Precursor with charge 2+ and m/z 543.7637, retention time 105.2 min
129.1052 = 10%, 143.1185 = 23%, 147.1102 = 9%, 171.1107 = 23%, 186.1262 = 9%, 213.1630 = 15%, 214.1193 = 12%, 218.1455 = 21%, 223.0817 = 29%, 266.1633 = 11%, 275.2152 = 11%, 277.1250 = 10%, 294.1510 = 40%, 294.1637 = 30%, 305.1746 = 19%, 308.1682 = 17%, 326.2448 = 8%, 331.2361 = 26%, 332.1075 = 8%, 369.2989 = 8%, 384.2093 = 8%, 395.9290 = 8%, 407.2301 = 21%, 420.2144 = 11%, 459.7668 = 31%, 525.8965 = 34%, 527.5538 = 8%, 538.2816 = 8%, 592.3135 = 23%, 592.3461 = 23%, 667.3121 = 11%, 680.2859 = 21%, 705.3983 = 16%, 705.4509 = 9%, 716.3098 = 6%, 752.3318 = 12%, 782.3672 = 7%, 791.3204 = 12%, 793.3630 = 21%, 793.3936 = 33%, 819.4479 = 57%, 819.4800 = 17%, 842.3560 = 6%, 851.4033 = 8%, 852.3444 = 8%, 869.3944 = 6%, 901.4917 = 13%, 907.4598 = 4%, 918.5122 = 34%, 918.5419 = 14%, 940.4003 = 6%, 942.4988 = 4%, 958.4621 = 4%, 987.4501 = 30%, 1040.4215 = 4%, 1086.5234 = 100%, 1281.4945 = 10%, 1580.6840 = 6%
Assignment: VH[+57.0215]LMEDSAK (65%); [+57.0215]-VHLMEDSAK (20%)
Same sequence; the site is what is uncertain.
Assigned peaks for the first candidate: 147.11 [y1 +K]; 218.15 [y2 +A]; 305.17 [y3 +S]; 420.21 [y4 +D]; 680.29 [y6 +ME]; 793.36 [y7 +L]; 987.45 [y8 +H[+57.0215]]; 294.15 [b2 +VH[+57.0215]]; 407.23 [b3 +L]; 538.28 [b4 +M]; 667.31 [b5 +E]; 869.39 [b7 +DS]; 940.40 [b8 +A]; 266.16 [a2]

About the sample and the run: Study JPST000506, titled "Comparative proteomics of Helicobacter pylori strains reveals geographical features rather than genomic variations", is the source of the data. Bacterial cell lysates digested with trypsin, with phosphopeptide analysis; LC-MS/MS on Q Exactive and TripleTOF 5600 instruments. Sample details: organism: Helicobacter pylori. Proteolysis: trypsin.